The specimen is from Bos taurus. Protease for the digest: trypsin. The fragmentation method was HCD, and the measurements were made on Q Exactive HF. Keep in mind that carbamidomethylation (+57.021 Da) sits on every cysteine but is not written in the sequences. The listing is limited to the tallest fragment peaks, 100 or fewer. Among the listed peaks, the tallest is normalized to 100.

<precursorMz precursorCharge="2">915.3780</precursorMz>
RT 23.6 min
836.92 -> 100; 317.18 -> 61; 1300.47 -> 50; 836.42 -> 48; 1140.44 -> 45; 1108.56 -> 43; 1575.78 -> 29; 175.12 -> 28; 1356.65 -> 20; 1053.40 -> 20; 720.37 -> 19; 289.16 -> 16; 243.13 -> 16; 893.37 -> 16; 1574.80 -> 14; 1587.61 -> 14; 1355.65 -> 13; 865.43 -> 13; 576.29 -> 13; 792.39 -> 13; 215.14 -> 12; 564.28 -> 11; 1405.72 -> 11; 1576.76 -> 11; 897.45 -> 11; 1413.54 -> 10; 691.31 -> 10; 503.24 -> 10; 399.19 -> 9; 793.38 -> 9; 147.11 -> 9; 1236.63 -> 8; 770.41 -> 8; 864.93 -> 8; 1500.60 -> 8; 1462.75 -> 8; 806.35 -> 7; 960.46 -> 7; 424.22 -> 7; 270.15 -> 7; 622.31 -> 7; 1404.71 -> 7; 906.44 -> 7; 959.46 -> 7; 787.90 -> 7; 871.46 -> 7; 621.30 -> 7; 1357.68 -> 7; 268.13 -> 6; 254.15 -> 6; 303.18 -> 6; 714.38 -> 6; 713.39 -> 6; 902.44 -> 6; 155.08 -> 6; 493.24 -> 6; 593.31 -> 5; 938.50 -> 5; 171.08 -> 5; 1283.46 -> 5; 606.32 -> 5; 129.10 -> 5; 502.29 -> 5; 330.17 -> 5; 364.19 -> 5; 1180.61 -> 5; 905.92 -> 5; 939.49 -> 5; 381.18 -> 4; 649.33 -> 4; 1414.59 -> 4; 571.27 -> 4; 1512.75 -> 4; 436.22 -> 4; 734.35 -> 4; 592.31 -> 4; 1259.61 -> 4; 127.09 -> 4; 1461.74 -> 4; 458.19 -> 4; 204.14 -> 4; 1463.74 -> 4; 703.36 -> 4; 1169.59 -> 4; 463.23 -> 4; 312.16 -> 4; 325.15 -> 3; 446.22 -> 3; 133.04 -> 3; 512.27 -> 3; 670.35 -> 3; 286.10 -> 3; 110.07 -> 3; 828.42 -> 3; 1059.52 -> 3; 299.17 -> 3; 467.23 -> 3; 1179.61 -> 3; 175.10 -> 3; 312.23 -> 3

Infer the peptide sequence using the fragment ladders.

For precursor m/z 915.3780 and charge 2+: neutral mass 1828.741 Da.

y ladder as read from the C-terminus, with water plus a proton (19.018) as the base:
y1 175.12: +156.10 = R
y2 303.18: +128.06 = Q
y4 576.29: +273.11 = a gap (could be C(+57.02) + L/I, or S + W, in either order)
y5 691.31: +115.02 = D
y6 806.35: +115.04 = D
y7 893.37: +87.02 = S
y8 1053.40: +160.03 = C(+57.02)
y9 1140.44: +87.04 = S
y10 1300.47: +160.03 = C(+57.02)
y11 1413.54: +113.07 = L/I
y13 1587.61: +174.07 = tentatively S + S
Whole peptide (MH+) minus the last y ion: 242.14 = a gap (could be E + L/I, or K + N, in either order)

b series, read from the N-terminus, beginning at a proton (1.007):
b2 243.13: +242.12 = a gap (could be E + L/I, or K + N, in either order)
b3 330.17: +87.04 = S

Joining the ladders at b 330.17 and y 1413.54: 87.05 = S

From these steps alone: [242.12]SSLCSCSDD[273.11]QR. Each L may be isoleucine.

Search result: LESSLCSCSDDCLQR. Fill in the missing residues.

The gap of 242.12 is LE, calculated 242.127.
The gap of 273.11 is C(+57.02)L, calculated 273.115.
Its calculated mass is 1828.739 Da, and the precursor gives 1828.741.

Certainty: 99%
Ions assigned: 175.12 (y(1)); 303.18 (y(2)); 576.29 (y(4)); 691.31 (y(5)); 806.35 (y(6)); 893.37 (y(7)); 1053.40 (y(8)); 1140.44 (y(9)); 1300.47 (y(10)); 1413.54 (y(11)); 1500.60 (y(12)); 1587.61 (y(13)); 243.13 (b(2)); 330.17 (b(3)); 1283.46 (y(10)-NH3); 312.16 (b(3)-H2O); 399.19 (b(4)-H2O); 512.27 (b(5)-H2O); 215.14 (a(2)); 133.04 (immonium C(cam))